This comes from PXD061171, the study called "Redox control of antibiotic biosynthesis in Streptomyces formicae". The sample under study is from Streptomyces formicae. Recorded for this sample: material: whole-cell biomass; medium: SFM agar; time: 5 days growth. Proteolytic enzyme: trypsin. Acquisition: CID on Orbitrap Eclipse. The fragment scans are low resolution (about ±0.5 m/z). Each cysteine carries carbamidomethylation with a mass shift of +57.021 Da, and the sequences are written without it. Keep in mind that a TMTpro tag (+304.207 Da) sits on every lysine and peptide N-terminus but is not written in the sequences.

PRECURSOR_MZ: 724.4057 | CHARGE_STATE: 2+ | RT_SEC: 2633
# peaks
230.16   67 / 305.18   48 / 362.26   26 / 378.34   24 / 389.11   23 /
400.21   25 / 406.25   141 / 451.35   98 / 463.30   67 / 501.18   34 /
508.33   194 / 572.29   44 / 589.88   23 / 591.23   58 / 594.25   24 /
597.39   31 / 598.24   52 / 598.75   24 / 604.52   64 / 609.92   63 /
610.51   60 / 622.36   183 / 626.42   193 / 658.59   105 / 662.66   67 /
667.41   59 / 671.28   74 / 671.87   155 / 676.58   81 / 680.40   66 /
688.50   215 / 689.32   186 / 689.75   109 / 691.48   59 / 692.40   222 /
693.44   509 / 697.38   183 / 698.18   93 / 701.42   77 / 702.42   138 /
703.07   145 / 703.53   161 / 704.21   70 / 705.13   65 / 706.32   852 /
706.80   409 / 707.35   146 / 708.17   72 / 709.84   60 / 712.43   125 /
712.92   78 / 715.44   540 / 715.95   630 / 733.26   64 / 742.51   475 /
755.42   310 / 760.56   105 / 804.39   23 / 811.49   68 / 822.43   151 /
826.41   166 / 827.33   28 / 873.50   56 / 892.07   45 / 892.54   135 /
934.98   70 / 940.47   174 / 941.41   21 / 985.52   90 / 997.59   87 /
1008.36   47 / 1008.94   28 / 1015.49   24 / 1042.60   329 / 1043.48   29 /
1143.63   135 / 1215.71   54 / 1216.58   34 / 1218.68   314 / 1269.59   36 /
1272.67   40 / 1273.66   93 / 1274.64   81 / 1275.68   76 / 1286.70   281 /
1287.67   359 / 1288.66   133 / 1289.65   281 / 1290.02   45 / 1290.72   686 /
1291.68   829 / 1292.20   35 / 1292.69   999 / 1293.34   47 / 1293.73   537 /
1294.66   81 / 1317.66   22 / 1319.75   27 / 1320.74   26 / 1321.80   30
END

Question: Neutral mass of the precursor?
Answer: Neutral mass: 1446.797 Da; formula: (m/z − 1.00728) × 2.

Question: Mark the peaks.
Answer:
ion	m/z
a(1)	378.34
b(1)	406.25
y(1)	451.35
b(2)	463.30
y(2)	508.33
y(3)	622.36
b(3)	626.42
y(4)	693.44
precursor-H2O(2+)	715.44
b(4)	755.42
y(5)-H2O	804.39
y(5)	822.43
b(5)	826.41
b(5) 13C	827.33
b(6)	940.47
b(6) 13C	941.41
y(6)	985.52
b(7)	997.59
y(7)	1042.60
y(7) 13C	1043.48

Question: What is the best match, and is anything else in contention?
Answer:
  TGYEANGK (confidence 99%)

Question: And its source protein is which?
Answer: phospholipase C (KY5_5660, A0A291QGJ5), residues 196 to 203.